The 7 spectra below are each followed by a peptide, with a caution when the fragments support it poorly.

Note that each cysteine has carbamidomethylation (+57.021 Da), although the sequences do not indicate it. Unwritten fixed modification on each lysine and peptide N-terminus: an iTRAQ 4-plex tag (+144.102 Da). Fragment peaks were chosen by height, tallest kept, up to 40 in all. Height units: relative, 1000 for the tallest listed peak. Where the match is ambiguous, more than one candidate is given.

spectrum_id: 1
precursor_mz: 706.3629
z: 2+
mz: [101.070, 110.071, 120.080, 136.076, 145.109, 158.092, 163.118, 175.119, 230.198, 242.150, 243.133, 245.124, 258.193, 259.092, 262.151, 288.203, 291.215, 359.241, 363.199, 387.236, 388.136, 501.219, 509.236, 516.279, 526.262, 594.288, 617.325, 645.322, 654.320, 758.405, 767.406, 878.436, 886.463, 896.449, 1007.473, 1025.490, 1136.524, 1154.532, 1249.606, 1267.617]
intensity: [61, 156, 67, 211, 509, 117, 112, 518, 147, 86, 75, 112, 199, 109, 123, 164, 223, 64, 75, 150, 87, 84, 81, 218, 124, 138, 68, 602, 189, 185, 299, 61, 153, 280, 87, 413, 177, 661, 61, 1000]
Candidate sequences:
1) LEEEIQYTSR (prob. 99%)
Precursor mass error: -0.0 ppm
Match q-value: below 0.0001
Residues the ladder does not order: none
Ion assignments: 101.070: Imm-Q, 136.076: Imm-Y, 145.109: whole tag, 158.092: y1-NH3, 175.119: y1, 230.198: a1, 242.150: IQ internal, 243.133: EI internal, 245.124: y2-NH3, 258.193: b1, 259.092: EE internal, 262.151: y2, 359.241: a2, 363.199: y3, 387.236: b2, 388.136: EEE internal, 501.219: EEEI internal, 509.236: y4-NH3, 516.279: b3, 526.262: y4, 617.325: a4, 645.322: b4, 654.320: y5, 758.405: b5, 767.406: y6, 878.436: y7-H2O, 886.463: b6, 896.449: y7, 1007.473: y8-H2O, 1025.490: y8, 1136.524: y9-H2O, 1154.532: y9

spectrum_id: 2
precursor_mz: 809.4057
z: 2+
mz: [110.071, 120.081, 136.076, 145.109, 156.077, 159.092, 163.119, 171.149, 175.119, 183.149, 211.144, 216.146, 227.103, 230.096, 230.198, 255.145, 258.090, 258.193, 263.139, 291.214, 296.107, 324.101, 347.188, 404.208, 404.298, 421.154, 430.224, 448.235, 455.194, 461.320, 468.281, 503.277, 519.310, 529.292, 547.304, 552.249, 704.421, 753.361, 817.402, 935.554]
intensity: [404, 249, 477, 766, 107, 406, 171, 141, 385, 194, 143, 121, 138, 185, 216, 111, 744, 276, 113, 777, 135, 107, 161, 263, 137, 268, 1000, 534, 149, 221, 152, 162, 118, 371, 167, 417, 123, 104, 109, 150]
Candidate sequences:
1) VEFQDVSFSYPR (prob. 60%)
Ion assignments: 120.081: Imm-F, 136.076: Imm-Y, 145.109: whole tag, 175.119: y1, 255.145: y2-NH3

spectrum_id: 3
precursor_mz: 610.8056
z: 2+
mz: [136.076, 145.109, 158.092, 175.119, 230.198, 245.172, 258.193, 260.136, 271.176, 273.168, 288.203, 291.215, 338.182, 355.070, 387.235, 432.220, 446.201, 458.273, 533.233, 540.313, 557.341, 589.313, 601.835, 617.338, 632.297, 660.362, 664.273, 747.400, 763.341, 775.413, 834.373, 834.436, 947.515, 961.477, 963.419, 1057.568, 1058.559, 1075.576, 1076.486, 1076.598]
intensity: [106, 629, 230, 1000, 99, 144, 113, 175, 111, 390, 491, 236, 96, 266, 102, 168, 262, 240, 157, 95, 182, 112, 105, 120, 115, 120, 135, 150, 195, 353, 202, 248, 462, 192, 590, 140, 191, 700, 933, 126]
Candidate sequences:
1) IEAMAEQER (prob. 99%)
Precursor mass error: -1.8 ppm
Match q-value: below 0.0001
Taxon: Mus musculus
Residues the ladder does not order: A5-E6, Q7-E8
Ion assignments: 145.109: whole tag, 158.092: y1-NH3, 175.119: y1, 230.198: a1, 258.193: b1, 387.235: b2, 432.220: y3, 458.273: b3, 589.313: b4, 632.297: y5, 763.341: y6, 834.373: y7, 963.419: y8

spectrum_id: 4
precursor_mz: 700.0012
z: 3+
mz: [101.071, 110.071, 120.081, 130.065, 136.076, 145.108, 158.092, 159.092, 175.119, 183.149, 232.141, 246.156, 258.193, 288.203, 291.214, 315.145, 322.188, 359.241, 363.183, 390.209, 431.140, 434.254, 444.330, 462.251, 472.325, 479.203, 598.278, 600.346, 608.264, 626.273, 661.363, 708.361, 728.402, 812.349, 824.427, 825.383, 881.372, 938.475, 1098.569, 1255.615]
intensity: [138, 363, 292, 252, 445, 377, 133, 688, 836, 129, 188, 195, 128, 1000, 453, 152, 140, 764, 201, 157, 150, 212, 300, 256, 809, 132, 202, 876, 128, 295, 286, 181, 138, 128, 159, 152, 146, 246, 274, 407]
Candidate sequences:
1) SCSFWSTPSWQPISQR (prob. 99%)
Precursor mass error: -2.0 ppm
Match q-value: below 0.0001
Taxon: Mus musculus
Residues the ladder does not order: C2-S3, S6-T7, P8-W10, P12-I13, S14-Q15
Ion assignments: 101.071: Imm-Q, 120.081: Imm-F, 145.108: whole tag, 158.092: y1-NH3, 159.092: Imm-W, 175.119: y1, 232.141: b1, 390.209: y3, 479.203: b3, 598.278: a4, 600.346: y5, 608.264: b4-H2O, 626.273: b4, 728.402: y6, 812.349: b5, 881.372: b6-H2O, 1098.569: y9

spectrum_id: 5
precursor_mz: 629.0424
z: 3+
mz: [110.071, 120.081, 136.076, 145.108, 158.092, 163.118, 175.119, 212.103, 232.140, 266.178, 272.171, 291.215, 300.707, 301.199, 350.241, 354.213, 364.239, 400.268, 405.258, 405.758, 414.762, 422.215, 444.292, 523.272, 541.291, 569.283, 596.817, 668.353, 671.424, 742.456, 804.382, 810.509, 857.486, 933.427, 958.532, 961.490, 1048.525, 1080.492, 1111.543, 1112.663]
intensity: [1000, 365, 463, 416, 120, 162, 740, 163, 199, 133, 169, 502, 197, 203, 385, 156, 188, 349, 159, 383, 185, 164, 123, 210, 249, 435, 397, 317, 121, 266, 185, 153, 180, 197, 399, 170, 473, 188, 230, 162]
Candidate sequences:
1) KGGPVTVTDANLVLGR (prob. 99%)
Precursor mass error: +0.9 ppm
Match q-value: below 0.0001
Taxon: Mus musculus
Residues the ladder does not order: K1-G3, P4-V5, N11-L12, V13-L14
Ion assignments: 145.108: whole tag, 158.092: y1-NH3, 175.119: y1, 212.103: GGP internal, 232.140: y2, 266.178: b3²⁺, 364.239: b5²⁺, 405.758: b6-H2O²⁺, 414.762: b6²⁺, 444.292: y4, 671.424: y6, 742.456: y7, 810.509: b6-H2O, 857.486: y8, 958.532: y9

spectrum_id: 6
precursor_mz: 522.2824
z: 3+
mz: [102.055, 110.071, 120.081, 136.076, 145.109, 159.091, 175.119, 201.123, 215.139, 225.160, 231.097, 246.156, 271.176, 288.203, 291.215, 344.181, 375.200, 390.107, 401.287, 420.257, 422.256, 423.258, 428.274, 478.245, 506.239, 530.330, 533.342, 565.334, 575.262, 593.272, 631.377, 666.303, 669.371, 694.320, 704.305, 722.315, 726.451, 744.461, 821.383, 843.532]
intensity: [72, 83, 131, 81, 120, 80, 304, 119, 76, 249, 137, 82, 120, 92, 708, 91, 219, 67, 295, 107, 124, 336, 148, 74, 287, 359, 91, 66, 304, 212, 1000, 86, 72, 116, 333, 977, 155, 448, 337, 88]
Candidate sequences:
1) TEMSEVLTEILR (prob. 99%)
Precursor mass error: -3.0 ppm
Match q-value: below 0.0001
Taxon: Mus musculus
Residues the ladder does not order: none
Ion assignments: 102.055: Imm-E, 145.109: whole tag, 175.119: y1, 215.139: LT internal, 231.097: TE internal, 246.156: b1, 271.176: y2-NH3, 288.203: y2, 344.181: LTE internal, 375.200: b2, 401.287: y3, 478.245: a3, 506.239: b3, 530.330: y4, 575.262: b4-H2O, 593.272: b4, 631.377: y5, 694.320: a5, 704.305: b5-H2O, 722.315: b5, 726.451: y6-H2O, 744.461: y6, 821.383: b6, 843.532: y7

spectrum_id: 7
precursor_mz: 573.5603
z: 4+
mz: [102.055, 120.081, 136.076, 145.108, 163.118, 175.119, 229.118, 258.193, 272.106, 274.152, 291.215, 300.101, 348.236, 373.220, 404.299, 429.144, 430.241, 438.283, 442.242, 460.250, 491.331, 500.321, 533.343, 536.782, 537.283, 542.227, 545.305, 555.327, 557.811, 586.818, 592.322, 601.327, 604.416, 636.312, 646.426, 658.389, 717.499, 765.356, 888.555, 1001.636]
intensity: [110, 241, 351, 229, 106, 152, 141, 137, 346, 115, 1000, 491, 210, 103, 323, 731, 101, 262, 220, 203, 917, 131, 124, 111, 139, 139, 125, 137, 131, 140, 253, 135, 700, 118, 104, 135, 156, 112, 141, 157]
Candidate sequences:
1) KDPELWGSVLLESNPYR (prob. 90%)
Precursor mass error: -3.5 ppm
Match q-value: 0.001
Residues the ladder does not order: K1-G7, V9-L11, S13-Y16
Ion assignments: 102.055: Imm-E, 136.076: Imm-Y, 145.108: whole tag, 175.119: y1, 537.283: y9-NH3²⁺, 557.811: b7²⁺, 592.322: b8-H2O²⁺, 601.327: b8²⁺, 636.312: y5, 765.356: y6

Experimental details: Sample origin: Mus musculus. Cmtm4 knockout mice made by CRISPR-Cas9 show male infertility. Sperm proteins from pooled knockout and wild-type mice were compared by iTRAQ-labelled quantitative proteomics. Proteins were subjected to digestion with trypsin. Instrument for these spectra: Q Exactive.